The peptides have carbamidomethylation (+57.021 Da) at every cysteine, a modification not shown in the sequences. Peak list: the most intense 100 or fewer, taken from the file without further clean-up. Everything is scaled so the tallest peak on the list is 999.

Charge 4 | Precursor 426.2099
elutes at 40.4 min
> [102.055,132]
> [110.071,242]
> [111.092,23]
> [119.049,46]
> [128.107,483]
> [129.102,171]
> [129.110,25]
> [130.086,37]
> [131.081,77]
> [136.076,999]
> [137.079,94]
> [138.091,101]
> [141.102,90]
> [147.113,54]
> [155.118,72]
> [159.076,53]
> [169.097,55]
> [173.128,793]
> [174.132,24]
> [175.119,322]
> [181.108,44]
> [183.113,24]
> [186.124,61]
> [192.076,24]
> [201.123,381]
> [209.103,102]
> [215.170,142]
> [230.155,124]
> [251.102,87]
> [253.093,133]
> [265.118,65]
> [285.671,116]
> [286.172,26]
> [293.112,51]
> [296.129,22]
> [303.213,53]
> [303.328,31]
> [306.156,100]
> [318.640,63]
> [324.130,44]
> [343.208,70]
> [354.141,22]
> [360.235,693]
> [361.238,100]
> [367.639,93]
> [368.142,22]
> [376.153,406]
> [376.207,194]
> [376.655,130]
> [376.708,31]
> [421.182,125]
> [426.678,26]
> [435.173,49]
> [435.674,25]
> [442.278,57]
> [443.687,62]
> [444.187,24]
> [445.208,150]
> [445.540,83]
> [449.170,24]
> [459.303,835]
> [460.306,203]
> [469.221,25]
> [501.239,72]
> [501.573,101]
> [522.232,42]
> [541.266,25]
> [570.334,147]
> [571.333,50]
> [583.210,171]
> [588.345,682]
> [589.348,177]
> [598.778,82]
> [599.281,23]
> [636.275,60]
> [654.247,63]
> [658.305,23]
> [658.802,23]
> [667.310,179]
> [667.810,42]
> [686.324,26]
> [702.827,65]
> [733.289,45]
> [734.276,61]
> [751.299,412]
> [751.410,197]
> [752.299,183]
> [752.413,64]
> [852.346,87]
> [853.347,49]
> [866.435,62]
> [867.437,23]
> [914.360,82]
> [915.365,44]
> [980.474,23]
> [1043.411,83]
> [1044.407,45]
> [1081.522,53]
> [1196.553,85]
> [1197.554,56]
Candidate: VTPAHDTNDYEVGKR
Reliability: 99%
Chemical formula: C72H112N22O26
Precursor error: -0.8 ppm
Bond coverage: 13 of 14
Fragment ions:
y1 +R: 175.12
y2 +K: 303.21
y3 +G: 360.24
y4 +V: 459.30
y4++: 230.16
y5 +E: 588.35
y6 +Y: 751.41
y6++: 376.21
y7 +D: 866.44
y8 +N: 980.47
y9 +T: 1081.52
y9++: 541.27
y10 +D: 1196.55
y10++: 598.78
y11++ +H: 667.31
y11+++: 445.21
y12++ +A: 702.83
y13+++ +P: 501.24
b2 +VT: 201.12
y3-NH3: 343.21
y4-NH3: 442.28
y5-H2O: 570.33
y5-H2O++: 285.67
y11-H2O++: 658.31
b2-H2O: 183.11
a2: 173.13
internal-PA-CO: 141.10
internal-PA: 169.10
internal-AH-CO: 181.11
internal-GK: 186.12
internal-AH: 209.10
internal-HD: 253.09
internal-YE-CO: 265.12
internal-YE: 293.11
internal-PAH: 306.16
internal-AHD: 324.13
internal-HDT: 354.14
internal-PAHD: 421.18
internal-PAHDT: 522.23
internal-PAHDTN: 636.28
imm(E): 102.06
imm(H): 110.07
imm(Y): 136.08
imm(Y) M+1: 137.08
a2 M+1: 174.13
y5-H2O++ M+1: 286.17
y3 M+1: 361.24
y6++ M+1: 376.71
y11+++ M+1: 445.54
y4 M+1: 460.31
y13+++ M+1: 501.57
y5-H2O M+1: 571.33
y5 M+1: 589.35
y10++ M+1: 599.28
y11-H2O++ M+1: 658.80
y11++ M+1: 667.81
y6 M+1: 752.41
y7 M+1: 867.44
y10 M+1: 1197.55

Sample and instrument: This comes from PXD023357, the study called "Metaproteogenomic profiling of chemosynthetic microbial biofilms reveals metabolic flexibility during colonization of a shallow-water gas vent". The digestion used trypsin.